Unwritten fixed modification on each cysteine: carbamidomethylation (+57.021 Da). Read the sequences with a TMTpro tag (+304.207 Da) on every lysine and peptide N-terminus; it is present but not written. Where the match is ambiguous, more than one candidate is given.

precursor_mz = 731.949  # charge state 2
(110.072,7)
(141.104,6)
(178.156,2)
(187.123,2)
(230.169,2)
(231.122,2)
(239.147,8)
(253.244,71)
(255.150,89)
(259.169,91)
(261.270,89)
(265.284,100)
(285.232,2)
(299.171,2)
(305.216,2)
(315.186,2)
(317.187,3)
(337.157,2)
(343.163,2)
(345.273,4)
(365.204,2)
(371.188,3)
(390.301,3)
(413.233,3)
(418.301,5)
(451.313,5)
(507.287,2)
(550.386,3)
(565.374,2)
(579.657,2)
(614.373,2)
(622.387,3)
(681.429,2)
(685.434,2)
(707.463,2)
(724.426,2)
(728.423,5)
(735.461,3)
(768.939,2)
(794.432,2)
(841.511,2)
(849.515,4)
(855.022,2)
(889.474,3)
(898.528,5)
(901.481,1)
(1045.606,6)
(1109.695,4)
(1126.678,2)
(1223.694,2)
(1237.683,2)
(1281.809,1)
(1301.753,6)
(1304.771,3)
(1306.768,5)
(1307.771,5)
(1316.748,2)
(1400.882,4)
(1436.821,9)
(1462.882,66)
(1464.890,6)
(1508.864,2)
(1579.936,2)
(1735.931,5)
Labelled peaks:
614.373,y2
728.423,y3
841.511,y4
898.528,y5
1045.606,y6
418.301,b1
565.374,b2
622.387,b3
735.461,b4
849.515,b5
1281.809,b6
390.301,a1
1462.882,precursor
305.216,whole tag
Best hit: IFGINKY
Confidence: 45%
Alternative assignments: LFGINKY - 45%
Leucine and isoleucine cannot be told apart here.

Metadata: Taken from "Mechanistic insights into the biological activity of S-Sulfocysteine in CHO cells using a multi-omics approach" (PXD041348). Origin (species): Cricetulus griseus. Sample conditions: run type: fraction series; strain: CHO-K1 GS; material: cells; extract: tryptic peptides, high pH reversed-phase fraction; fraction: fraction 4. The digest was prepared with trypsin. Acquisition was done on timsTOF Pro.